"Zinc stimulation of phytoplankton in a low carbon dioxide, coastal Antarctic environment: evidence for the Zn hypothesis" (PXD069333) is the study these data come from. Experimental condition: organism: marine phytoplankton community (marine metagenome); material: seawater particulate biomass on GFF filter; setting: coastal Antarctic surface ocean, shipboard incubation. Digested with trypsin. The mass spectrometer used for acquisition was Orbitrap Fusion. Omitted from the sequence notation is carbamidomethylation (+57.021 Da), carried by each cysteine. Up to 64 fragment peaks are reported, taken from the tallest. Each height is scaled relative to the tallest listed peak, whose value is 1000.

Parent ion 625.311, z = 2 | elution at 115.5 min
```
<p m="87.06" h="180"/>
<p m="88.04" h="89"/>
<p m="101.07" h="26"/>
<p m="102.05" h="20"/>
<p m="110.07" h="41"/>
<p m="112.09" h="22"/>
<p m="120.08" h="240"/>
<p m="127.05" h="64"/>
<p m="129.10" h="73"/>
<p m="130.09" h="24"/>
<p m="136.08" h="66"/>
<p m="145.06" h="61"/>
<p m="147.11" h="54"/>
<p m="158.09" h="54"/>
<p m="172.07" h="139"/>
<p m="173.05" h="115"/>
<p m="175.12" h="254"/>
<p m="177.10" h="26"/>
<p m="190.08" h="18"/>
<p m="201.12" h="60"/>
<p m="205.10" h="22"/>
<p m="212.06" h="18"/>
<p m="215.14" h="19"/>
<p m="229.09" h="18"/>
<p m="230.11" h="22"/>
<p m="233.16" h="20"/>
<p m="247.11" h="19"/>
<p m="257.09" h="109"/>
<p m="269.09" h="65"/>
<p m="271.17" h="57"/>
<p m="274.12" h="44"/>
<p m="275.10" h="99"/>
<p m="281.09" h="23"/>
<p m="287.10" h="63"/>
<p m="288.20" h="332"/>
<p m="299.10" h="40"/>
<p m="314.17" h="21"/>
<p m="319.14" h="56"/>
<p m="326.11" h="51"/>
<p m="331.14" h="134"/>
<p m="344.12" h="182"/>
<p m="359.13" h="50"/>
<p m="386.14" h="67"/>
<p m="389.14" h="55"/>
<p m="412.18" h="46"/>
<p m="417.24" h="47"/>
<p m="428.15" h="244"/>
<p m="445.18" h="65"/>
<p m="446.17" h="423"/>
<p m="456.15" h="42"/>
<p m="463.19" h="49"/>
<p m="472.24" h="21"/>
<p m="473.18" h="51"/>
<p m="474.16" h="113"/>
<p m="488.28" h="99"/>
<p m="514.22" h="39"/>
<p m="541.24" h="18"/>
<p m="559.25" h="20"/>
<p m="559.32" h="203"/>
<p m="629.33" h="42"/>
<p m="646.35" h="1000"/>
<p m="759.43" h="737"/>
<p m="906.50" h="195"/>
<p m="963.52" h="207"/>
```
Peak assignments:
mz,ion
175.12,y1
288.20,y2
417.24,y3
488.28,y4
559.32,y5
646.35,y6
759.43,y7
906.50,y8
963.52,y9
173.05,b2
287.10,b3
344.12,b4
158.09,y1-NH3
271.17,y2-NH3
629.33,y6-NH3
269.09,b3-H2O
326.11,b4-H2O
473.18,b5-H2O
474.16,b5-NH3
88.04,a1
145.06,a2
172.07,internal-GN
177.10,internal-GF-CO
201.12,internal-IS
205.10,internal-GF
229.09,internal-GNG
230.11,internal-SAA
314.17,internal-AEL
319.14,internal-NGF
87.06,imm(N)
102.05,imm(E)
112.09,imm(R-NH3)
120.08,imm(F)
Assignment: DGNGFISAAELR, very strong
PTMs: none
Theoretical neutral mass: 1248.6099 Da
Cleavages seen: 10 of 11
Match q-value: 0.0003
Order not shown by the fragments: D1-G2